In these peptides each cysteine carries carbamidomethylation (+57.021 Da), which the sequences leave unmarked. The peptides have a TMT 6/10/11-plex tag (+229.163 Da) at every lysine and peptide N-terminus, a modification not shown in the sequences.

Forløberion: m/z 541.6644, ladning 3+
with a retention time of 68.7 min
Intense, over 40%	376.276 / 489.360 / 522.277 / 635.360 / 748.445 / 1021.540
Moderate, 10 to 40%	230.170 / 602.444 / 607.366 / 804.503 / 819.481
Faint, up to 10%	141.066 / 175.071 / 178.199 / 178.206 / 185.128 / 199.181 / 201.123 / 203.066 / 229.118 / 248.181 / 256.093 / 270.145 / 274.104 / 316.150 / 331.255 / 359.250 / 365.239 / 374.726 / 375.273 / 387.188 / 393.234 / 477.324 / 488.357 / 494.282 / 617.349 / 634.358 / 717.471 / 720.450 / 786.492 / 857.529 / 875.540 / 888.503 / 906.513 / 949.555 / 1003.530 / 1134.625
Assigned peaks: 376.28 = y1 +K, 489.36 = y2 +L, 602.44 = y3 +L, 717.47 = y4 +D, 804.50 = y5 +S, 875.54 = y6 +A, 393.23 = b1 +Y, 522.28 = b2 +E, 635.36 = b3 +I, 748.45 = b4 +I, 819.48 = b5 +A, 906.51 = b6 +S, 1021.54 = b7 +D, 1134.63 = b8 +L, 359.25 = y1-NH3, 786.49 = y5-H2O, 857.53 = y6-H2O, 617.35 = b3-H2O, 888.50 = b6-H2O, 1003.53 = b7-H2O, 365.24 = a1, 494.28 = a2, 607.37 = a3, 720.45 = a4, 175.07 = internal SD-CO, 185.13 = internal IA, 201.12 = internal DL-CO, 203.07 = internal SD, 229.12 = internal DL, 256.09 = internal ASD-H2O, 274.10 = internal ASD, 316.15 = internal SDL, 387.19 = internal IASD, 230.17 = whole tag
Candidate peptides:
* YEIIASDLLK - 0.99
Calculated mass: 1621.9697 Da
Mass error: +1.1 ppm
Intensity explained: 96%
Backbone bonds with an ion: 9 of 9
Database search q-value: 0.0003
Neutral mass: 1621.971 Da
Stretches of unproven order: none

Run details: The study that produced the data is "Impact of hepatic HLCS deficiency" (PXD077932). The sample is from Mus musculus. Sample details: run type: fraction series; material: liver; genotype: Hlcs floxed; time: 24 h fasted; tmt mix: eGFP-injected control and iCre-injected Hlcs liver knockout; fraction: 8. Protease for the digest: trypsin. Acquisition details: instrument Orbitrap Fusion Lumos, fragmentation HCD.